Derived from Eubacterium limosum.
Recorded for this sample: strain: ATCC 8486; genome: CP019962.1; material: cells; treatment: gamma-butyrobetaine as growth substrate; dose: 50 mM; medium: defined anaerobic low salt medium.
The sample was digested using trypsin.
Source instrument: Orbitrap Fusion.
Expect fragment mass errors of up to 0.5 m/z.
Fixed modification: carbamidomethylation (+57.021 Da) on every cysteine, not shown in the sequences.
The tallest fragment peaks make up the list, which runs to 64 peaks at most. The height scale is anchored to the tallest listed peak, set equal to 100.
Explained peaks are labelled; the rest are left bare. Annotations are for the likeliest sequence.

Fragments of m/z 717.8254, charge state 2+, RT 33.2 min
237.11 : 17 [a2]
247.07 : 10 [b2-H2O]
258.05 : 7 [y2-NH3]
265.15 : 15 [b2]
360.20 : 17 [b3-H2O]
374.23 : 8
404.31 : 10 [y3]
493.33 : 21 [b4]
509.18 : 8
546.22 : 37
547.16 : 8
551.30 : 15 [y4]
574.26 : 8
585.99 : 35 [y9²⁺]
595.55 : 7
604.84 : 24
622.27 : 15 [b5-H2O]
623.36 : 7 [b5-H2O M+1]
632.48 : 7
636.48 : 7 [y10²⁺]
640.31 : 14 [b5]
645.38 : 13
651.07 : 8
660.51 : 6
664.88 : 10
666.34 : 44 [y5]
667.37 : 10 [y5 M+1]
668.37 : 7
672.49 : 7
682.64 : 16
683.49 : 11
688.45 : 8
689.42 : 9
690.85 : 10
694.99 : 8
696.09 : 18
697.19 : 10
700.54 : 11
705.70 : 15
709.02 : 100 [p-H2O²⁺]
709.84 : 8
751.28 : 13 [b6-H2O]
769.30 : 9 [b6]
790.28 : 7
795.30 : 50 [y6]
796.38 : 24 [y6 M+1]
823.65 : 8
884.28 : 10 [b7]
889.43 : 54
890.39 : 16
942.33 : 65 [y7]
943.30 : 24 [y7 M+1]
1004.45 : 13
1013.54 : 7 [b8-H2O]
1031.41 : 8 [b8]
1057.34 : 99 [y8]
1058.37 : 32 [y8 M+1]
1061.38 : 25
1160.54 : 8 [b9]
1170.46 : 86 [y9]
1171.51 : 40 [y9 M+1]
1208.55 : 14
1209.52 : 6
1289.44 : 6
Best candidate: YTIDFEDFEQK [99%]
PTMs: none | Molecular formula: C66H91N13O23 | Calculated monoisotopic mass: 1433.6351 Da | Precursor error: +0.8 ppm | Bond coverage: 9 of 10 | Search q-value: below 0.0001 | Neutral mass: 1433.636 Da | Order taken from the database: Q10-K11